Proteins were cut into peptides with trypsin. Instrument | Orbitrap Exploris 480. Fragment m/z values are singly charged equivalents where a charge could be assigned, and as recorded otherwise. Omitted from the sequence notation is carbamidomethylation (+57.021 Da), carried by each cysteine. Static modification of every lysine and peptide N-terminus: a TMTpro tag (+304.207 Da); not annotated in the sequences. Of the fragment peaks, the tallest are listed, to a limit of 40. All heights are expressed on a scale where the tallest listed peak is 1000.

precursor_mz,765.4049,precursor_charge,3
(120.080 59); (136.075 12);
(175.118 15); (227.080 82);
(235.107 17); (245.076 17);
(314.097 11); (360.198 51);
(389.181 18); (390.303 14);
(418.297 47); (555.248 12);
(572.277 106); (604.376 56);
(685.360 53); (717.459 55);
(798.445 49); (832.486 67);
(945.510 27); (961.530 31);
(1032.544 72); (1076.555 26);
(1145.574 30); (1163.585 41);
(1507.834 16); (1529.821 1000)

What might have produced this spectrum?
{"LWLDEDSVSFILPDGQR": "high"}

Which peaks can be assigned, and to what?
m/z 175.118: y1+
m/z 360.198: y3+
m/z 572.277: y5+
m/z 685.360: y6+
m/z 798.445: y7+
m/z 945.510: y8+
m/z 1032.544: y9+
m/z 418.297: b1+
m/z 604.376: b2+
m/z 717.459: b3+
m/z 832.486: b4+
m/z 961.530: b5+
m/z 1076.555: b6+
m/z 1163.585: b7+
m/z 555.248: y5-NH3+
m/z 1145.574: b7-H2O+
m/z 390.303: a1+
m/z 235.107: internal SF
m/z 245.076: internal DE
m/z 120.080: imm F